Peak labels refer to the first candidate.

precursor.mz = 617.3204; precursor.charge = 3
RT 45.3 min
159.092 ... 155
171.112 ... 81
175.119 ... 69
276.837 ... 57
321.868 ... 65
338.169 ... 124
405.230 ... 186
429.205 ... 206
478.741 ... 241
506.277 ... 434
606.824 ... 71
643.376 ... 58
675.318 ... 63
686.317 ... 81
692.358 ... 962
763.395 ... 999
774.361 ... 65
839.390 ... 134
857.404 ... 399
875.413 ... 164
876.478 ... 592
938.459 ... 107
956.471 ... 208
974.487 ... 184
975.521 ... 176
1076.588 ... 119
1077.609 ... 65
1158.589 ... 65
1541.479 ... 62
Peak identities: {"y1": 175.119, "y3": 405.230, "y4": 506.277, "y5": 692.358, "y6": 763.395, "y7": 876.478, "y9": 1076.588, "b2": 171.112, "b9": 774.361, "b10": 875.413, "b11": 974.487, "b13": 1158.589, "y5-NH3": 675.318, "y5-NH3^2+": 338.169, "b10-H2O": 857.404, "b11-H2O": 956.471, "immonium W": 159.092}
Interpretation: VAGDGTTTATVLAWTMVR
How sure: 0.99
Calculated monoisotopic mass: 1848.9404 Da | Precursor error: -0.5 ppm | Intensity explained: 79% | Bonds covered: 9 of 17 | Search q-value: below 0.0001 | Observed mass: 1848.939 Da

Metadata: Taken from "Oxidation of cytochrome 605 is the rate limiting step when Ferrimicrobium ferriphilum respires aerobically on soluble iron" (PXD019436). Taxon: Ferrimicrobium acidiphilum DSM 19497. The sample: strain: DSM 19497; material: cells. The peptides result from digestion with trypsin. The fragmentation method was HCD, and the measurements were made on Orbitrap Fusion.